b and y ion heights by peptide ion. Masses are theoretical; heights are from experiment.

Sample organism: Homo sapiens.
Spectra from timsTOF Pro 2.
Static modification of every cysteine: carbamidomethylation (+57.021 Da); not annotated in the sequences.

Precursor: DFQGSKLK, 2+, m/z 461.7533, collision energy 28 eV
388.292 429 y3
448.183 636 b4
475.324 490 y4
532.345 900 y5
660.404 999 y6
776.394 231 b7
807.472 292 y7

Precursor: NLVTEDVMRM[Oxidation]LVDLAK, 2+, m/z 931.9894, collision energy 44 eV
327.203 405 b3
331.234 451 y3
446.261 474 y4
545.329 999 y5
658.413 291 y6
672.320 548 b6
771.388 548 b7
805.449 360 y7
902.429 508 b8
1058.530 325 b9
1191.659 268 y10
1306.686 360 y11
1417.718 325 b12
1532.745 365 b13

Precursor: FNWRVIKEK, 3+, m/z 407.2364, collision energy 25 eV
262.119 563 b2
276.155 302 y2
352.187 620 b5²⁺
404.250 994 y3
472.777 661 b7²⁺
479.795 999 y7²⁺
517.334 297 y4
536.817 932 y8²⁺
616.403 282 y5
703.367 471 b5
944.547 440 b7
958.583 353 y7

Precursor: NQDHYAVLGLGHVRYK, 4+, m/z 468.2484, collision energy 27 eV
283.176 316 y4²⁺
310.176 273 y2
351.706 492 y5²⁺
380.217 686 y6²⁺
436.759 410 y7²⁺
465.269 999 y8²⁺
466.277 532 y3
521.811 661 y9²⁺
565.346 377 y4
571.346 464 y10²⁺
606.864 464 y11²⁺
658.258 133 b5
688.396 291 y12²⁺
702.405 284 y5
729.295 309 b6
759.426 302 y6
780.905 334 b14²⁺
878.468 158 y15²⁺
929.532 374 y8
1141.684 36 y10

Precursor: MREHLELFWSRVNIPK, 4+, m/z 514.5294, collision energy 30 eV
244.166 360 y2
277.629 460 b4²⁺
334.171 539 b5²⁺
357.250 482 y3
398.692 795 b6²⁺
455.234 478 b7²⁺
500.290 803 y8²⁺
554.250 999 b4
570.361 478 y5
573.825 443 y9²⁺
630.367 795 y10²⁺
667.334 256 b5
694.888 539 y11²⁺
796.377 226 b6
813.494 517 y7
849.930 604 b13²⁺
906.472 404 b14²⁺
909.461 326 b7
999.573 308 y8
1056.530 395 b8
1146.642 295 y9
1242.609 113 b9

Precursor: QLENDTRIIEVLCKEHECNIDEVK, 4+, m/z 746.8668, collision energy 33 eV
375.224 627 y3
603.335 666 y5
636.780 999 y10²⁺
780.843 883 y12²⁺
837.385 859 y13²⁺
886.919 968 y14²⁺
951.440 736 y15²⁺
970.495 899 b8
1006.451 449 y8
1007.982 767 y16²⁺
1143.510 681 y9
1272.552 395 y10

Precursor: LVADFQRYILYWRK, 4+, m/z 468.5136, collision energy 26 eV
399.224 491 b4
652.357 464 y4
663.378 519 y9²⁺
736.912 999 y10²⁺
765.441 545 y5
794.425 524 y11²⁺
830.452 648 b7
878.525 265 y6
1041.588 351 y7

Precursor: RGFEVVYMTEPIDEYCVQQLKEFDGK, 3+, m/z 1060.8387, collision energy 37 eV
490.241 695 b4
589.309 174 b5
711.858 833 b12²⁺
723.367 456 y6
851.441 297 b7
879.904 652 y14²⁺
915.424 615 b15²⁺
982.482 449 b8
1049.494 492 y17²⁺
1191.637 333 y10
1212.572 478 b10
1431.677 999 b23²⁺
1666.778 391 b14

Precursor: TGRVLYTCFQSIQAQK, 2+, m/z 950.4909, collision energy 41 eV
527.330 69 b5
674.383 24 y6
791.441 223 b7
949.510 452 y8
951.472 999 b8
1313.631 24 b11
1373.652 162 y11
1554.773 213 b13
1625.810 29 b14

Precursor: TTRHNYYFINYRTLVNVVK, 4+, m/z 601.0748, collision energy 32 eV
305.656 323 b5²⁺
345.250 279 y3
359.204 269 b3
387.188 451 b6²⁺
459.293 663 y4
468.720 512 b7²⁺
496.263 234 b4
542.254 599 b8²⁺
546.332 320 y9²⁺
598.796 365 b9²⁺
603.354 400 y10²⁺
610.306 320 b5
659.896 483 y11²⁺
733.430 557 y12²⁺
737.349 365 b11²⁺
773.369 304 b6
814.962 999 y13²⁺
815.400 323 b12²⁺
865.924 256 b13²⁺
896.493 35 y14²⁺
922.466 205 b14²⁺
936.432 307 b7
953.515 327 y15²⁺
972.000 391 b15²⁺
1029.021 423 b16²⁺
1078.555 272 b17²⁺
1083.501 141 b8
1205.700 371 y10

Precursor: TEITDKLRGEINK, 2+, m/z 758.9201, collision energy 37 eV
231.098 576 b2
374.240 847 y3
560.256 176 b5
560.304 791 y5
716.405 440 y6
801.435 184 b7
829.489 999 y7
957.536 687 b8
957.584 727 y8
1143.600 567 b10
1173.659 671 y10
1256.684 376 b11
1286.743 591 y11
1370.727 591 b12

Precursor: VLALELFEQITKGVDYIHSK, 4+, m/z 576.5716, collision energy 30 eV
213.160 367 b2
234.145 781 y2
371.204 771 y3
484.288 367 y4
523.785 898 y9²⁺
526.324 473 b5
574.309 728 y10²⁺
630.851 999 y11²⁺
639.408 340 b6
647.351 276 y5
694.880 590 y12²⁺
759.402 468 y13²⁺
762.378 718 y6
786.476 319 b7
832.936 930 y14²⁺
861.446 191 y7
889.478 516 y15²⁺
918.468 484 y8
953.999 510 y16²⁺
1010.541 558 y17²⁺
1046.060 383 y18²⁺
1046.563 526 y9
1147.611 771 y10
1156.661 345 b10

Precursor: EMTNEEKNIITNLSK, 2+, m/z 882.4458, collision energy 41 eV
562.320 534 y5
605.224 194 b5
675.404 680 y6
734.266 999 b6
862.361 513 b7
902.531 618 y8
976.404 576 b8
1089.488 333 b9
1417.663 375 b12
1503.801 333 y13
1530.747 583 b13